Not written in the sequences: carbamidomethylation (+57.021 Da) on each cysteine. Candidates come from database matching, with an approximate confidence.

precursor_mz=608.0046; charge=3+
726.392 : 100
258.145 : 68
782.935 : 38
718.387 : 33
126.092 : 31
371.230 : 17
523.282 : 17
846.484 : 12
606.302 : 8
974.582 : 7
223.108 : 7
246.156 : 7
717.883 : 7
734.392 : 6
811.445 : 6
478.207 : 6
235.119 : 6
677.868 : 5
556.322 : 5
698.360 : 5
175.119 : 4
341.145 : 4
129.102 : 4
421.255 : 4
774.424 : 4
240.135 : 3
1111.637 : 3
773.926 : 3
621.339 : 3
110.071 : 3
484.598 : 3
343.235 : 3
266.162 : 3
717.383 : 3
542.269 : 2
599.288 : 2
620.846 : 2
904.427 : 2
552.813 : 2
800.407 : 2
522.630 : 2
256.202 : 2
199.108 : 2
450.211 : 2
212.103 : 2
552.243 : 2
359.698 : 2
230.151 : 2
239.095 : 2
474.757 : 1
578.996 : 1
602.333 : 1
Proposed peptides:
1) [+42.0106]-SKIPNEHKKPAEVFR	98%
Matched intensity: 77% | Bonds covered: 11 of 14
Marked peaks:
726.392: y12^2
258.145: b2
782.935: y13^2
718.387: y6
371.230: b3
846.484: y7
606.302: int PNEHK
974.582: y8
717.883: y12-NH3^2
734.392: int PNEHKK
478.207: int PNEH
677.868: y11^2
556.322: y9^2
175.119: y1
341.145: int PNE
421.255: y3
774.424: y13-NH3^2
240.135: b2-H2O
1111.637: y9
773.926: y13-H2O^2
621.339: y5
110.071: imm(H)
484.598: y12^3
343.235: a3
266.162: int HK
717.383: y12-H2O^2
620.846: y10^2
552.813: b9^2
212.103: int PN
359.698: y6^2
230.151: a2
602.333: precursor-NH3^3

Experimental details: Organism of origin: Homo sapiens. Digest: trypsin. For these spectra the fragmentation method was HCD.